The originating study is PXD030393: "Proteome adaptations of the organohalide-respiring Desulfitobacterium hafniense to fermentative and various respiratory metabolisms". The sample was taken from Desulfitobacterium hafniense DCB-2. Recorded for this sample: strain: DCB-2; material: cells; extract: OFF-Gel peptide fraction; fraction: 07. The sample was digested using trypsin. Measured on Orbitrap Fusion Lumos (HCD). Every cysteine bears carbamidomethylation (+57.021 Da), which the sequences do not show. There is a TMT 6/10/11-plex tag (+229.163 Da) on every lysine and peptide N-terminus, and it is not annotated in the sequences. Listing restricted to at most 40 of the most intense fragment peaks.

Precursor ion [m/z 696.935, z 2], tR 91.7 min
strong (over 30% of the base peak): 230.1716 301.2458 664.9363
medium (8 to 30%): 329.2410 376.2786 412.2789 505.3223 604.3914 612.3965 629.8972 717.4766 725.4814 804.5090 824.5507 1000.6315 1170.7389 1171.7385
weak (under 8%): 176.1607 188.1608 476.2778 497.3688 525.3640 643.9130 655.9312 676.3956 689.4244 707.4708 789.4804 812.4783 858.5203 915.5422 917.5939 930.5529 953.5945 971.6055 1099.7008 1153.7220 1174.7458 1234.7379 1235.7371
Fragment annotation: 376.2786 [y1], 505.3223 [y2], 604.3914 [y3], 717.4766 [y4], 804.5090 [y5], 917.5939 [y6], 329.2410 [b1], 476.2778 [b2], 676.3956 [b4], 789.4804 [b5], 1000.6315 [y7-CH4SO], 412.2789 [b2-CH4SO], 525.3640 [b3-CH4SO], 612.3965 [b4-CH4SO], 725.4814 [b5-CH4SO], 824.5507 [b6-CH4SO], 953.5945 [b7-CH4SO], 301.2458 [a1], 664.9363 [p-CH4SO 2+], 230.1716 [intact tag]
Proposed peptide: VM[Oxidation]LSLVEK
Certainty: 99%
PTMs: oxidation on M2; Explained intensity: 75%; Bond coverage: 7 of 7; Protein: Adenylosuccinate lyase (Dhaf_1473, B8FP00); Species: Desulfitobacterium hafniense; Observed mass: 1391.855 Da